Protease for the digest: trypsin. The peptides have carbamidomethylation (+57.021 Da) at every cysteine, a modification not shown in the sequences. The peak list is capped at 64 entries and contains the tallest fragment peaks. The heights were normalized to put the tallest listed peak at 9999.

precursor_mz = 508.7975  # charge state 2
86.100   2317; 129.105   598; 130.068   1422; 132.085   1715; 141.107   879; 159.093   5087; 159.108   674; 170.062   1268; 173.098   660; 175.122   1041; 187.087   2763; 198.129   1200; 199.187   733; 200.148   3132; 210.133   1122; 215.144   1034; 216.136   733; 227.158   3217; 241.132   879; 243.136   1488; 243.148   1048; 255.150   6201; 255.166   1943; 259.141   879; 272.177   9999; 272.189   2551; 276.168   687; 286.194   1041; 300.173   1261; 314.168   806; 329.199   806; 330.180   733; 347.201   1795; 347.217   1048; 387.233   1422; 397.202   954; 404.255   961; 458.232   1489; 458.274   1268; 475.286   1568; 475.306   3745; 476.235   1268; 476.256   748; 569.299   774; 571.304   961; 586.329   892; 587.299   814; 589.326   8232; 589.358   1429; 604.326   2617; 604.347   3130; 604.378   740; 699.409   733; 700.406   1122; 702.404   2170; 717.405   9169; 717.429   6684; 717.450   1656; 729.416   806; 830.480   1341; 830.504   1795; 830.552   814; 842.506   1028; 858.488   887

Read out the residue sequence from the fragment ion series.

The neutral mass calculated from the precursor m/z 508.7975 and charge 2+ is 1015.580 Da.

y ladder from the C-terminus, baseline water + proton = 19.018:
y ion 404.255: +385.237 = a gap of unknown composition
y ion 475.306: +71.051 = A
y ion 604.347: +129.041 = E
y ion 717.429: +113.082 = L/I
y ion 830.504: +113.075 = L/I
Gap between the last y ion and the whole peptide (MH+): 186.08 = W

Result: WLLEA(385.237 Da), incomplete where a mass is shown. Leu and Ile weigh the same, so both are written L.

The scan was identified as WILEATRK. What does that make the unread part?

TRK accounts for the 385.237 gap (calc. 385.244).
The whole peptide comes to 1015.581 Da, against 1015.580 measured.

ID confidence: confident, 99%
Explained peaks: 86.100 [Imm-L/I], 129.105 [y1-H2O], 159.093 [Imm-W], 272.177 [a2], 286.194 [y2-NH3], 300.173 [b2], 387.233 [y3-NH3], 404.255 [y3], 458.274 [y4-NH3], 475.306 [y4], 586.329 [y5-H2O], 604.347 [y5], 699.409 [y6-H2O], 700.406 [y6-NH3], 717.429 [y6], 830.504 [y7]